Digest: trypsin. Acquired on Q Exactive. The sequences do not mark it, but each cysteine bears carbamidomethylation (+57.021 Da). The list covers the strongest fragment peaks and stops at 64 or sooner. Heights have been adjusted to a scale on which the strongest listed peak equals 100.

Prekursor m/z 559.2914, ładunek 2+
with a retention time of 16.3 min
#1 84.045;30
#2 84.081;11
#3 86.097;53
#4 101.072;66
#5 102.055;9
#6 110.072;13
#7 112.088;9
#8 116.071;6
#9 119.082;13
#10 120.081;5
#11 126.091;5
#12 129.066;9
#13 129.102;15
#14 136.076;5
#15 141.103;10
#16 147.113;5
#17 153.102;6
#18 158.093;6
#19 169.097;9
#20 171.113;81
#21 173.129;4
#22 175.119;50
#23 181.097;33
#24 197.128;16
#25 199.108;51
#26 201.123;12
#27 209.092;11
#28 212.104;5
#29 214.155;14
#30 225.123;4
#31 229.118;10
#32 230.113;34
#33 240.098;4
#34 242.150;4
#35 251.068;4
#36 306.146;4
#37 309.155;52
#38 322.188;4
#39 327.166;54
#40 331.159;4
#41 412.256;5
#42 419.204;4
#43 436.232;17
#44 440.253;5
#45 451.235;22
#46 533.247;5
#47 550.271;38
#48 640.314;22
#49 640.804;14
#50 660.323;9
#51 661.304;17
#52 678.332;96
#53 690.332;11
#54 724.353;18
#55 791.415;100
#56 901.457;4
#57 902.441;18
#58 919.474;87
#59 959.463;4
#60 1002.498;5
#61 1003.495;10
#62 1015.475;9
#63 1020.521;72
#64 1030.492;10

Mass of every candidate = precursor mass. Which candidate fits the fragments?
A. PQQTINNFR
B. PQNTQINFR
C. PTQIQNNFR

C.

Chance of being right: 0.99
Peak assignments: 791.415 (y6); 678.332 (y5); 919.474 (y7); 171.113 (a2); 1020.521 (y8); 101.072 (Q immonium); 327.166 (b3); 86.097 (L/I immonium); 309.155 (b3-H2O); 199.108 (b2); 175.119 (y1); 550.271 (y4); 230.113 (TQ internal); 181.097 (b2-H2O); 84.045 (Q-NH3 immonium); 902.441 (y7-NH3); 661.304 (y5-NH3); 436.232 (y3); 214.155 (QI-CO internal); 1003.495 (y8-NH3); 112.088 (R-NH3 immonium); 158.093 (y1-NH3); 412.256 (a4); 533.247 (y4-NH3); 120.081 (F immonium); 440.253 (b4); 212.104 (TQ-H2O internal); 242.150 (QI internal); 419.204 (y3-NH3); 322.188 (y2); 331.159 (y5-NH3++)